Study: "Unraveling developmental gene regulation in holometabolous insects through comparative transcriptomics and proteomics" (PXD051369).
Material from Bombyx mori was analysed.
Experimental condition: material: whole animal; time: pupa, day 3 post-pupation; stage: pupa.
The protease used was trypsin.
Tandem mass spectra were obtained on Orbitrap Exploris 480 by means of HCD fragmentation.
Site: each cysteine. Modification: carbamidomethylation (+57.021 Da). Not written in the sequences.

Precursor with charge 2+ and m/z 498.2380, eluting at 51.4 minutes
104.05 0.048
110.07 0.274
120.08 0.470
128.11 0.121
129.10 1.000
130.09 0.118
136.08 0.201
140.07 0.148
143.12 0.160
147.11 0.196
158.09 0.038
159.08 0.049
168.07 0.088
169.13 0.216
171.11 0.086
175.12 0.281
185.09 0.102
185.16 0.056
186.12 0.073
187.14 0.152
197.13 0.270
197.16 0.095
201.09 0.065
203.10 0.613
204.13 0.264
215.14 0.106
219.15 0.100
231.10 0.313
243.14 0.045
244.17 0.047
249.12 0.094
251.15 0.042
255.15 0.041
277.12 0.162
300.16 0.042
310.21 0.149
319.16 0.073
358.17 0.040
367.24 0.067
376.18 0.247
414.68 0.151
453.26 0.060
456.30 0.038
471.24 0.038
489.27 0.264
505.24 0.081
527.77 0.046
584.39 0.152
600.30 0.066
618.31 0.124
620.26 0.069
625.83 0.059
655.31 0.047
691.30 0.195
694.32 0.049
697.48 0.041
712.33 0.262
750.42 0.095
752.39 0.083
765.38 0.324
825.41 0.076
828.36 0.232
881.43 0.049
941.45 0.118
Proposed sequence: TEFEIGDGK
How sure: near certain
Modifications: none; Monoisotopic mass: 994.4607 Da; Explained intensity: 45%; Bond coverage: 7 of 8; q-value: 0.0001; Observed mass: 994.461 Da
Ions assigned: 147.11 y1 | 204.13 y2 | 319.16 y3 | 376.18 y4 | 489.27 y5 | 618.31 y6 | 765.38 y7 | 231.10 b2 | 129.10 y1-H2O | 130.09 y1-NH3 | 186.12 y2-H2O | 358.17 y4-H2O | 600.30 y6-H2O | 203.10 a2 | 300.16 internal-EIG | 120.08 F immonium